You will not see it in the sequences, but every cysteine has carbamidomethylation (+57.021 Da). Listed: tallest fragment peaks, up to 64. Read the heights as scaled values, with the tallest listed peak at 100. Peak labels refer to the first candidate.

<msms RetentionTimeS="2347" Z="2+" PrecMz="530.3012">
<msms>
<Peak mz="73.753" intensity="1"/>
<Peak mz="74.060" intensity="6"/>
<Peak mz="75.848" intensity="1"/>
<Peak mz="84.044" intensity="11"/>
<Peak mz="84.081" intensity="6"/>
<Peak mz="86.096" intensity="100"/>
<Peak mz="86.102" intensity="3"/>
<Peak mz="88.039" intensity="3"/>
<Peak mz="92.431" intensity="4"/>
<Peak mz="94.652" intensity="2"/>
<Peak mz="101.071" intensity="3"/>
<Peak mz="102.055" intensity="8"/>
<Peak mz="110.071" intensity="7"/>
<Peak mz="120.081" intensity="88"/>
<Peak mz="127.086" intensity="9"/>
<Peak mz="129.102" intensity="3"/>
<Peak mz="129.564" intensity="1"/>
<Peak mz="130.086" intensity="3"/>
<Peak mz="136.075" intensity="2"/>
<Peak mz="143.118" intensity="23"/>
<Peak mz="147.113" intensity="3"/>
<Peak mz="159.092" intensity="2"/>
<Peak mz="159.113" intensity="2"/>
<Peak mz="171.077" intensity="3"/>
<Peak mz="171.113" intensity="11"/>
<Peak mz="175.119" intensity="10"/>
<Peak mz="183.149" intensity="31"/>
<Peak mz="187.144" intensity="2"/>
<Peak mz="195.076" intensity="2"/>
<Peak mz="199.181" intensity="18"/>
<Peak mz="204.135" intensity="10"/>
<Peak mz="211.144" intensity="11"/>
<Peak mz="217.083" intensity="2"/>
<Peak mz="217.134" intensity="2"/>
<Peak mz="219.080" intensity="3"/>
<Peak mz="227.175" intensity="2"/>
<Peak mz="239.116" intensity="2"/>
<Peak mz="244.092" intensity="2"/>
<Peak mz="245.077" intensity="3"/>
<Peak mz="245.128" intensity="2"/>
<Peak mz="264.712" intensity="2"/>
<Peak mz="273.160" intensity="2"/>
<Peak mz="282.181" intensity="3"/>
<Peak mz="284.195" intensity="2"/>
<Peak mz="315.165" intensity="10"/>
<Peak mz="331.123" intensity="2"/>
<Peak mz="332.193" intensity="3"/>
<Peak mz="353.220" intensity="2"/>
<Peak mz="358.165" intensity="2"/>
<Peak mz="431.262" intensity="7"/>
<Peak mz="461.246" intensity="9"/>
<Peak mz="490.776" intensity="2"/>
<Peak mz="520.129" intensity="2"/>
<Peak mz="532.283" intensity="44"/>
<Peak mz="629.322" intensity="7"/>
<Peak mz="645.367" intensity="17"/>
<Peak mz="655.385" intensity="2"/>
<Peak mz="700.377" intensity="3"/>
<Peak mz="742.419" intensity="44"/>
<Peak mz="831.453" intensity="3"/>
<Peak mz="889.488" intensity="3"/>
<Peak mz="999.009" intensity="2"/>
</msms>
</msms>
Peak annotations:
175.119: y1 +R
461.246: y4 +ASQ
532.283: y5 +A
645.367: y6 +I
742.419: y7 +P
889.488: y8 +F
171.113: b2 +GI
143.118: a2
183.149: internal PI-CO
211.144: internal PI
217.134: internal FP-CO
245.128: internal FP
282.181: internal PIA
353.220: internal PIAA
84.044: immonium Q-NH3
86.096: immonium L/I
101.071: immonium Q
120.081: immonium F
Best match: GIFPIAASQR, almost certain, 99%
Molecular formula: C48H78N14O13
Theoretical neutral mass: 1058.5873 Da
Explained intensity: 72%
Cleavages seen: 6 of 9

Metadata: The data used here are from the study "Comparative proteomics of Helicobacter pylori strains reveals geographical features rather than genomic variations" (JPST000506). Experimental condition: organism: Helicobacter pylori. Digested with trypsin.